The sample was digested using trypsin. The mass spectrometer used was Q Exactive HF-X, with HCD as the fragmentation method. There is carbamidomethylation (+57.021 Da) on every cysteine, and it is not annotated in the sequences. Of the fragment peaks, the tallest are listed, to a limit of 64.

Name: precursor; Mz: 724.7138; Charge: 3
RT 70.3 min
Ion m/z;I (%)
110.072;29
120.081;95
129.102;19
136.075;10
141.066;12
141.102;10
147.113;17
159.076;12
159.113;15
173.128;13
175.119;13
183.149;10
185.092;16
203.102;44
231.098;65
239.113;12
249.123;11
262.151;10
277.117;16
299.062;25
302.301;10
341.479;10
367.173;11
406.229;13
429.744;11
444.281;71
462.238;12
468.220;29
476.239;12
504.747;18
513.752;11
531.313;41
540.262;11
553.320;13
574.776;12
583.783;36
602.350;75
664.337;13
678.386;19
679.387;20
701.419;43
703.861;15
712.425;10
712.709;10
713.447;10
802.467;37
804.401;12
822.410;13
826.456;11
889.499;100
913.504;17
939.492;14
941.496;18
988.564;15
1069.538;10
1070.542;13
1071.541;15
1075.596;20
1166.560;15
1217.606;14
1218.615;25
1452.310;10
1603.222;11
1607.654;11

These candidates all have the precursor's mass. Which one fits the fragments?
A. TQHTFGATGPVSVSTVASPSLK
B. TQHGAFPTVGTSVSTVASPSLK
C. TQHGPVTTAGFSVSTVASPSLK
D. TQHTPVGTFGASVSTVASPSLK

Answer D: TQHTPVGTFGASVSTVASPSLK.

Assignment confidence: 0.99
Explained peaks:
147.11,y1+
444.28,y4+
531.31,y5+
602.35,y6+
701.42,y7+
802.47,y8+
889.50,y9+
988.56,y10+
1075.60,y11+
367.17,b3+
468.22,b4+
664.34,b6+
822.41,b8+
513.75,b10++
129.10,y1-H2O+
804.40,b8-H2O+
476.24,b9-H2O++
504.75,b10-H2O++
540.26,b11-H2O++
1166.56,b12-H2O+
583.78,b12-H2O++
141.07,internal GT-H2O
159.08,internal GT
185.09,internal SP
239.11,internal HT
249.12,internal TF
110.07,immonium H
120.08,immonium F